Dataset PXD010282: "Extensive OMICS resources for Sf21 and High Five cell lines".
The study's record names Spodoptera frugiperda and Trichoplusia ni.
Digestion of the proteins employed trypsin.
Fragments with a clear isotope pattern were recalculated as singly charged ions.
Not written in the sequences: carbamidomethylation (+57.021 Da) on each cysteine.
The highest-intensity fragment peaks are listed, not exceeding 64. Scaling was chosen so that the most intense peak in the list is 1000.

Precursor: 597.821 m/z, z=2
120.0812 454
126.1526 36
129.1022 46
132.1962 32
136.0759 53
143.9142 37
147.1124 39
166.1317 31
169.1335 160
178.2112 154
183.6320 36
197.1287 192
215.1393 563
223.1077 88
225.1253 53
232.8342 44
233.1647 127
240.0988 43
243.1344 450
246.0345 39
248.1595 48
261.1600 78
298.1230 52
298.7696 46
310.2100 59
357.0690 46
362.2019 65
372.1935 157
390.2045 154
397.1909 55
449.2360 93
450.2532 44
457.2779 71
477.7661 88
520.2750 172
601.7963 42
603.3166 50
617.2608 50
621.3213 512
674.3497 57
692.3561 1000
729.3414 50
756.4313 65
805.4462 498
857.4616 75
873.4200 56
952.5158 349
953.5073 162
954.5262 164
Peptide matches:
* ELFLATASNTK 99%
Calculated monoisotopic mass: 1193.6292 Da | Matched intensity: 71% | Bond coverage: 9 of 10 | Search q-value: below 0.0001 | Protein match: CCAAT/enhancer-binding protein gamma (LOC113494259, A0A7E5VJE1) | Observed mass: 1193.627 Da | Order not fixed by the main ion series: E1-L2
Peak annotations: 120.0812 imm F | 129.1022 y1-H2O | 147.1124 y1 | 215.1393 a2 | 225.1253 b2-H2O | 233.1647 int LF-CO | 243.1344 b2 | 248.1595 y2 | 261.1600 int LF | 362.2019 y3 | 372.1935 b3-H2O | 390.2045 b3 | 449.2360 y4 | 520.2750 y5 | 603.3166 y6-H2O | 621.3213 y6 | 674.3497 y7-H2O | 692.3561 y7 | 805.4462 y8 | 952.5158 y9